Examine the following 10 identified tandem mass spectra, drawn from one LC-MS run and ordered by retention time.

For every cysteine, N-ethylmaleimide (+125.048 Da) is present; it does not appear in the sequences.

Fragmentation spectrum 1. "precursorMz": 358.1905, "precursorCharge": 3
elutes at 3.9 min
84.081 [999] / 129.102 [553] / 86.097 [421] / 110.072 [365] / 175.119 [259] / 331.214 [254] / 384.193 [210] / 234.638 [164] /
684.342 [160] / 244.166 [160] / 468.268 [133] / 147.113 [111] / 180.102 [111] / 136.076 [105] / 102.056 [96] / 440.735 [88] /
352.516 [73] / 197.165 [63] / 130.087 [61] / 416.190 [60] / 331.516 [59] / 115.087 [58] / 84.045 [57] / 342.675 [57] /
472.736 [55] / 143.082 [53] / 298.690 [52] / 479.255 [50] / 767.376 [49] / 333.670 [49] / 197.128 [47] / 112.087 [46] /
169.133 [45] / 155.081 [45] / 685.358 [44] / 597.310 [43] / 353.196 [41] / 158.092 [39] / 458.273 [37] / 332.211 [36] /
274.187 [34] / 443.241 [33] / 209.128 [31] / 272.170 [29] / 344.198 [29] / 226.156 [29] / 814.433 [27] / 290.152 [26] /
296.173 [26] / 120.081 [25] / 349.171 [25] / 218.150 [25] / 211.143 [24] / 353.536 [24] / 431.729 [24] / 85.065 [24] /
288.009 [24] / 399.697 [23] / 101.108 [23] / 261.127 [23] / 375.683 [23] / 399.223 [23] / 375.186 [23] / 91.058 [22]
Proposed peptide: KLM[+15.9949]SEHGVR
How sure: confident
Marked peaks:
84.05 → E-18 immonium
84.08 → K-17 immonium
86.10 → L/I immonium
101.11 → a1
102.06 → E immonium
110.07 → H immonium
112.09 → R-17 immonium
158.09 → y1-17
175.12 → y1
234.64 → y4(2+)
274.19 → y2
290.15 → y5-18(2+)
333.67 → y6-18(2+)
342.68 → y6(2+)
352.52 → prec-17(3+)
384.19 → y7-64(2+)
416.19 → y7(2+)
440.74 → y8-64(2+)
468.27 → y4
472.74 → y8(2+)
597.31 → y5
684.34 → y6
767.38 → y7-64

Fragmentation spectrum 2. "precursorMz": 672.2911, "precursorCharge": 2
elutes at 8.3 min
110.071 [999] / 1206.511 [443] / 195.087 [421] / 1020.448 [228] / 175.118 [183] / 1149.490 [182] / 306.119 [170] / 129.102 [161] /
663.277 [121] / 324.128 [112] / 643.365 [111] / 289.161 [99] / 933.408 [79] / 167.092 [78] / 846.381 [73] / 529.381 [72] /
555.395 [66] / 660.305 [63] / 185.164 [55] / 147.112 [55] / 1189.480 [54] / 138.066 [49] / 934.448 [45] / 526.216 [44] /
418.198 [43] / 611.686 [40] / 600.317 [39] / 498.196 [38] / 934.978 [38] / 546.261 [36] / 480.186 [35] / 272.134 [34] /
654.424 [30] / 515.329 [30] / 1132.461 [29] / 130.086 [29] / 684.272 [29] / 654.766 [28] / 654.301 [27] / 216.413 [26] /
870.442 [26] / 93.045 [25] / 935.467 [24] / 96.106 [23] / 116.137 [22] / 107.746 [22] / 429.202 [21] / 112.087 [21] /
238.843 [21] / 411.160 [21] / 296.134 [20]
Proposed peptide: HGESSWNQENR
How sure: confident
Marked peaks:
110.07 → H immonium
112.09 → R-17 immonium
167.09 → a2
175.12 → y1
195.09 → b2
272.13 → y2-17
289.16 → y2
296.13 → a3
306.12 → b3-18
324.13 → b3
411.16 → b4
418.20 → y3
480.19 → b5-18
498.20 → b5
546.26 → y4
660.31 → y5
663.28 → prec-18(2+)
684.27 → b6
846.38 → y6
933.41 → y7
1020.45 → y8
1132.46 → y9-17
1149.49 → y9
1189.48 → y10-17
1206.51 → y10

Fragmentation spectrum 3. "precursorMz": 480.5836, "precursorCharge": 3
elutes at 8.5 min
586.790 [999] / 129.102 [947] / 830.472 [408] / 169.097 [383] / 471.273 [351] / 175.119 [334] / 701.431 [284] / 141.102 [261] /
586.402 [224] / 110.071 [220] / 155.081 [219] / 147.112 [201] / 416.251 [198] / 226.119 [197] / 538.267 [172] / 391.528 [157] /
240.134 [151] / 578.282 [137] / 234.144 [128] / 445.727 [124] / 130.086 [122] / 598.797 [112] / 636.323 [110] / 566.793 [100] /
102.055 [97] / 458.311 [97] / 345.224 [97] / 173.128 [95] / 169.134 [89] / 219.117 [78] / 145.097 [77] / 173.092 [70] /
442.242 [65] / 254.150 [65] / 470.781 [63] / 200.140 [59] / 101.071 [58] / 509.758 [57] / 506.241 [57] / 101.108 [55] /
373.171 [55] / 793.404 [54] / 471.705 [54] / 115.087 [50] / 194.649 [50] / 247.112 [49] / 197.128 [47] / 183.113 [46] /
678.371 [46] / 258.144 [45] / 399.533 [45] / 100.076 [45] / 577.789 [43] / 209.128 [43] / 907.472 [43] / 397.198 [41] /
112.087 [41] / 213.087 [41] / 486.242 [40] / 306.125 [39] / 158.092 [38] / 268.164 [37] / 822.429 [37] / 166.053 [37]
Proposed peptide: APVPGAQNSSEARR
How sure: fairly confident
Marked peaks:
101.07 → Q immonium
102.06 → E immonium
112.09 → R-17 immonium
141.10 → a2
158.09 → y1-17
169.10 → b2
175.12 → y1
226.12 → int(PGA)
254.15 → int(VPG)
268.16 → b3
391.53 → y11(3+)
509.76 → y9(2+)
538.27 → y10(2+)
577.79 → y11-18(2+)
578.28 → y11-17(2+)
586.79 → y11(2+)
636.32 → y12(2+)
Apparently also in the isolation window: KEDKLGIR, charge 2, m/z 479.79; its peaks: b2 258.14, y3 345.22, b3 373.17, y4 458.31, y5 586.40, y6 701.43, y7 830.47

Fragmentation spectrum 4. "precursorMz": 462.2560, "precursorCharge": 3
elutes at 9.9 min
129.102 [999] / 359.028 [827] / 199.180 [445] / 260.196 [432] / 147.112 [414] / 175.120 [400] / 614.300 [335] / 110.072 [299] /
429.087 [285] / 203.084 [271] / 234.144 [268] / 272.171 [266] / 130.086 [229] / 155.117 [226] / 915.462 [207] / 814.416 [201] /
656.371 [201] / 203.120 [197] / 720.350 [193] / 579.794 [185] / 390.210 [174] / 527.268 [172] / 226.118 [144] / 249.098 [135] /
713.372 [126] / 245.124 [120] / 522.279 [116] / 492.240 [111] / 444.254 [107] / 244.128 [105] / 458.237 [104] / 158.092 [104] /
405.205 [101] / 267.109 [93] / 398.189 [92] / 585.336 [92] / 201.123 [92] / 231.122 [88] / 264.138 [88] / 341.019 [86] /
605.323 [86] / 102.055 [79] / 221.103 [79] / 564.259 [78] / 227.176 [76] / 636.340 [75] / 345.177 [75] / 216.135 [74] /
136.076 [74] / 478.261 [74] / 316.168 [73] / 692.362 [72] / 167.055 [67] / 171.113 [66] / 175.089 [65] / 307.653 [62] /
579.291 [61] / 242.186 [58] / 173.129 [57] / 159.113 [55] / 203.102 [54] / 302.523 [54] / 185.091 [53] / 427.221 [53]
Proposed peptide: LLDKTTVSHNTR
How sure: confident
Marked peaks:
110.07 → H immonium
158.09 → y1-17
175.12 → y1
199.18 → a2
227.18 → b2
264.14 → y4(2+)
307.65 → y5(2+)
345.18 → int(DKT)
390.21 → y3
458.24 → y8(2+)
522.28 → y9(2+)
527.27 → y4
579.79 → y10(2+)
614.30 → y5
636.34 → y11(2+)
713.37 → y6
814.42 → y7
915.46 → y8

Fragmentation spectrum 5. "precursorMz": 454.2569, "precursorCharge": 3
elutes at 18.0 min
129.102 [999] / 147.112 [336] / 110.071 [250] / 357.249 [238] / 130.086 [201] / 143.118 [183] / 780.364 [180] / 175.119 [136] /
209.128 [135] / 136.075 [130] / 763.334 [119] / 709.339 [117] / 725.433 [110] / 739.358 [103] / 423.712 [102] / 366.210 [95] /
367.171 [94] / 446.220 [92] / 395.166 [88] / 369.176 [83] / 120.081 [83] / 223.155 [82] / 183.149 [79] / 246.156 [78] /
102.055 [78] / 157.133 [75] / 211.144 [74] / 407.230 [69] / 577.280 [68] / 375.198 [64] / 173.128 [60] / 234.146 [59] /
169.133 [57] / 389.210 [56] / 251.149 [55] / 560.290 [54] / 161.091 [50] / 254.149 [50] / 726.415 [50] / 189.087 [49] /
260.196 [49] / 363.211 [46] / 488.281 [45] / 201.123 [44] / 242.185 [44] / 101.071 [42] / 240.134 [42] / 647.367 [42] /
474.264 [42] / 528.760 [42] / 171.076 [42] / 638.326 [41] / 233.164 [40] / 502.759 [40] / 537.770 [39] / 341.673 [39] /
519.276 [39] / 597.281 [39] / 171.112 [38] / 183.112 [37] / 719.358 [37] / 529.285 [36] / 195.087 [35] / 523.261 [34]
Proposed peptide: LKAEGHPVGDPLK
How sure: fairly confident
Marked peaks:
102.06 → E immonium
110.07 → H immonium
129.10 → y1-18
130.09 → y1-17
147.11 → y1
242.19 → b2
254.15 → int(PVG)
260.20 → y2
357.25 → y3
363.21 → y7(2+)
369.18 → int(PVGD)
395.17 → int(AEGH)
502.76 → b10(2+)
560.29 → y11(2+)

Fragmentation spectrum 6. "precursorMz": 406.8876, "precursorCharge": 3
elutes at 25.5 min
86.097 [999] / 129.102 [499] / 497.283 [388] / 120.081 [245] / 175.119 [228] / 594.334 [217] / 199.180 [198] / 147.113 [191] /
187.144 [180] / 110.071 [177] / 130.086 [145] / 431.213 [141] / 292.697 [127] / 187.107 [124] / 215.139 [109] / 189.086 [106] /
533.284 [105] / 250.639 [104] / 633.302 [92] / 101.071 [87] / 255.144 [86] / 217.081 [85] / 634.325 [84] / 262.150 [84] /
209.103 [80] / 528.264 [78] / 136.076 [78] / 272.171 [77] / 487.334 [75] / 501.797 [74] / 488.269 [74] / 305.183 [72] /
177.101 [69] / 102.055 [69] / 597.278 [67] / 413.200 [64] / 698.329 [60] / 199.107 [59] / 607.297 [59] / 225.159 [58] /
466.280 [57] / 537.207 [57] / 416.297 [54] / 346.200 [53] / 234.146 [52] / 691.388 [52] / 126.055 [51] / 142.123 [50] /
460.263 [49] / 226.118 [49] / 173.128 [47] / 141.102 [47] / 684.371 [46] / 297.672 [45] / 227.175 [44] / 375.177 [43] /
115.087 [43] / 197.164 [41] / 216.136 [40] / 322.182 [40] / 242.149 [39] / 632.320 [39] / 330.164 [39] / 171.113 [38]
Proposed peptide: SEITPPPPQPR
How sure: confident
Marked peaks:
86.10 → L/I immonium
101.07 → Q immonium
102.06 → E immonium
175.12 → y1
189.09 → a2
217.08 → b2
255.14 → y2-17
272.17 → y2
297.67 → y5(2+)
330.16 → b3
346.20 → y6(2+)
413.20 → b4-18
431.21 → b4
497.28 → y4
528.26 → b5
594.33 → y5
691.39 → y6

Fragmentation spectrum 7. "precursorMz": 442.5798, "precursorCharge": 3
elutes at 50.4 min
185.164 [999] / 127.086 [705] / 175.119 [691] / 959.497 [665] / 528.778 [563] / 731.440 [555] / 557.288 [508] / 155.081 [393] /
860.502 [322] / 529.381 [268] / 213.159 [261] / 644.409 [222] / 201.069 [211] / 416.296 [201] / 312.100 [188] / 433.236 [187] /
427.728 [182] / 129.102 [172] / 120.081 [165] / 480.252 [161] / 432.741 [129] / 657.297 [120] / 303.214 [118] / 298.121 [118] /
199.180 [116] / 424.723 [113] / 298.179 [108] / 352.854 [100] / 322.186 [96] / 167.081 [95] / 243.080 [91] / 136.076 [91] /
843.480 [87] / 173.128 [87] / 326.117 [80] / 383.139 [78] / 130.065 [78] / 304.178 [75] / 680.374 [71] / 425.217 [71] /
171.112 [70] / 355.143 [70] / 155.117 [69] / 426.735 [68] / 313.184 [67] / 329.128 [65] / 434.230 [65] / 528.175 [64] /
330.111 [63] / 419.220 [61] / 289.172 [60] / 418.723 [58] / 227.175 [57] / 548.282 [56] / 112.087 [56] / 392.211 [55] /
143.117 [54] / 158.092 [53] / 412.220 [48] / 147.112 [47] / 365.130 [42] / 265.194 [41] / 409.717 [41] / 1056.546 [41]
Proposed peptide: VLGPCSDILKR
How sure: confident
Marked peaks:
112.09 → R-17 immonium
127.09 → int(GP-28)
143.12 → int(LG-28)
155.08 → int(GP)
158.09 → y1-17
171.11 → int(LG)
175.12 → y1
185.16 → a2
199.18 → int(IL-28)
213.16 → b2
227.18 → int(IL)
265.19 → y4(2+)
298.12 → int(PC-28)
303.21 → y2
326.12 → int(PC)
352.85 → y8(3+)
383.14 → int(GPC)
416.30 → y3
480.25 → y7(2+)
528.18 → int(PCSD)
528.78 → y8(2+)
529.38 → y4
548.28 → y9-18(2+)
557.29 → y9(2+)
644.41 → y5
731.44 → y6
959.50 → y7
1056.55 → y8

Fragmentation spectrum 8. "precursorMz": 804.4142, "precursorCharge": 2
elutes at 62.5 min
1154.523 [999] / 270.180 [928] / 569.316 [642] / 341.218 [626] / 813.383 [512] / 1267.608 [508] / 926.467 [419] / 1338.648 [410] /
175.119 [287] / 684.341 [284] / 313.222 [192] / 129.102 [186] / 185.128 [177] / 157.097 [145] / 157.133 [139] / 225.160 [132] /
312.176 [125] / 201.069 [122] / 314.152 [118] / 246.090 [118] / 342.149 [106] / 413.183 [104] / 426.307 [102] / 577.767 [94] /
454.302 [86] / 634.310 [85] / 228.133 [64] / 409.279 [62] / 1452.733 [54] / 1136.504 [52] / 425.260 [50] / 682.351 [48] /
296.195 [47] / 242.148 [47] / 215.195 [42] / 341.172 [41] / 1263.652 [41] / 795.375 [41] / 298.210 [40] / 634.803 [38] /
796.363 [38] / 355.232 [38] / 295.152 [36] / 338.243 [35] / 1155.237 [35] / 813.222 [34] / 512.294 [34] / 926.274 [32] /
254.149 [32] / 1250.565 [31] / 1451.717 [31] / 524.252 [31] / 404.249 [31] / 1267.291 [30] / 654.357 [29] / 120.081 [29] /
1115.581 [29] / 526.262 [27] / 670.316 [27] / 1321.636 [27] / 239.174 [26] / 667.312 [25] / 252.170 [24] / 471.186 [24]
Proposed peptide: GVIALCIEDGSIHR
How sure: confident
Marked peaks:
129.10 → a2
157.10 → b2
157.13 → int(IA-28)
175.12 → y1
185.13 → int(IA)
252.17 → b3-18
270.18 → b3
295.15 → y2-17
298.21 → int(IAL)
312.18 → y2
313.22 → a4
314.15 → int(LC-28)
341.22 → b4
342.15 → int(LC)
413.18 → int(ALC)
425.26 → y3
426.31 → a5
454.30 → b5
471.19 → int(CIE)
512.29 → y4
569.32 → y5
577.77 → y9(2+)
634.31 → y10(2+)
667.31 → y6-17
682.35 → b6
684.34 → y6
795.38 → y7-18
796.36 → y7-17
813.38 → y7
926.47 → y8
1136.50 → y9-18
1154.52 → y9
1267.61 → y10
1338.65 → y11
1451.72 → y12

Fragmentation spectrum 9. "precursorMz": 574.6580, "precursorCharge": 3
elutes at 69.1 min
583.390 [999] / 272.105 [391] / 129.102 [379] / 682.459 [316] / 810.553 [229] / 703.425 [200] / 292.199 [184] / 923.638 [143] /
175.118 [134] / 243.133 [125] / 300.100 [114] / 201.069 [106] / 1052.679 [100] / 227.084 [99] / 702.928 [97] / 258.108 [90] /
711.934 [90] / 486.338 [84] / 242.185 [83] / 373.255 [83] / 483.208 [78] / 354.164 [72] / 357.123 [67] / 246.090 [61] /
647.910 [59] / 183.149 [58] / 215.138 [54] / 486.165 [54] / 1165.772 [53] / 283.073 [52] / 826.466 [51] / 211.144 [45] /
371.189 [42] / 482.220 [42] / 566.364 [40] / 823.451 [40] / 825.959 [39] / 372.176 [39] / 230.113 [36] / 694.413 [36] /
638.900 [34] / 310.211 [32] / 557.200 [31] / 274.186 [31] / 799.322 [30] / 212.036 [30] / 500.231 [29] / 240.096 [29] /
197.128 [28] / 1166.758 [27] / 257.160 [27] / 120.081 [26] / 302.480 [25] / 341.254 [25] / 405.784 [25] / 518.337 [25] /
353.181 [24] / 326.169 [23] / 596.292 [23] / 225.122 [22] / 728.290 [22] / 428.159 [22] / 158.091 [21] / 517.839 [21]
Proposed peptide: ACQELELKVPLVVR
How sure: confident
Marked peaks:
158.09 → y1-17
175.12 → y1
183.15 → int(PL-28)
197.13 → int(VP)
211.14 → int(PL)
215.14 → int(EL-28)
225.12 → int(EL-18)
230.11 → int(QE-28)
240.10 → int(QE-18)
242.19 → int(LK)
243.13 → int(EL)
257.16 → y2-17
258.11 → int(QE)
272.11 → a2
274.19 → y2
292.20 → y5(2+)
300.10 → b2
310.21 → int(VPL)
341.25 → int(LKV)
353.18 → int(QEL-18)
354.16 → int(ELE-18)
357.12 → int(CQ)
371.19 → int(QEL)
372.18 → int(ELE)
373.26 → y3
405.78 → y7(2+)
428.16 → b3
486.17 → int(CQE)
486.34 → y4
500.23 → int(QELE)
517.84 → y9-18(2+)
518.34 → y9-18(2+)+i
557.20 → b4
566.36 → y5-17
583.39 → y5
638.90 → y11-18(2+)
647.91 → y11(2+)
682.46 → y6
702.93 → y12-18(2+)
703.43 → y12-17(2+)
711.93 → y12(2+)
799.32 → b6
810.55 → y7
825.96 → y13(2+)
826.47 → y13(2+)+i
923.64 → y8
1052.68 → y9
1165.77 → y10

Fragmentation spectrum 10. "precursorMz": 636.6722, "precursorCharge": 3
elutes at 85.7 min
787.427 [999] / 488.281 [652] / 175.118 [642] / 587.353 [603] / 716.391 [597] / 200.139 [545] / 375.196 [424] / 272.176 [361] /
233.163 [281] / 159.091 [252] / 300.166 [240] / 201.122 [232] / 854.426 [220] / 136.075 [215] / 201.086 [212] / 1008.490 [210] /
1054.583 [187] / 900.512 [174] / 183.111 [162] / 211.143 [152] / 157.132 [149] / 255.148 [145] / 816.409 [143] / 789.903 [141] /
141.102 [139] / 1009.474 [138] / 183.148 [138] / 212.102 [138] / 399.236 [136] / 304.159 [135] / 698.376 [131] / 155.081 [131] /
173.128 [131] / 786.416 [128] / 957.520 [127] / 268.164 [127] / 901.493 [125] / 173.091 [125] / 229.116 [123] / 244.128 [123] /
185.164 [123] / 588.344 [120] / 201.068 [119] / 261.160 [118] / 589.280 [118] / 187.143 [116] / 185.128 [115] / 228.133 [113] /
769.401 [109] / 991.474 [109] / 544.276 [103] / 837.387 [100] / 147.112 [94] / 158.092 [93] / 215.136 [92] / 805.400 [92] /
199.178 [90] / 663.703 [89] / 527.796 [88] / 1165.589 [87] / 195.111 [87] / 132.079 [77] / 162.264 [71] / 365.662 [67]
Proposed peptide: WLVLCNPGLAEVIAER
How sure: confident
Marked peaks:
155.08 → int(PG)
157.13 → int(LA-28)
158.09 → y1-17
159.09 → W immonium
173.09 → int(AE-28)
175.12 → y1
185.13 → int(LA)
201.09 → int(AE)
201.12 → int(EV-28)
212.10 → int(NP)
229.12 → int(EV)
268.16 → int(PGL)
272.18 → a2
300.17 → b2
304.16 → y2
375.20 → y3
399.24 → b3
488.28 → y4
527.80 → y10(2+)
587.35 → y5
698.38 → y6-18
716.39 → y6
787.43 → y7
837.39 → b6-17
854.43 → b6
900.51 → y8
957.52 → y9
991.47 → b8-17
1008.49 → b8
1054.58 → y10

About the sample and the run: The sample comes from Rattus norvegicus. Protein digestion was performed with trypsin. MS used: Q Exactive HF.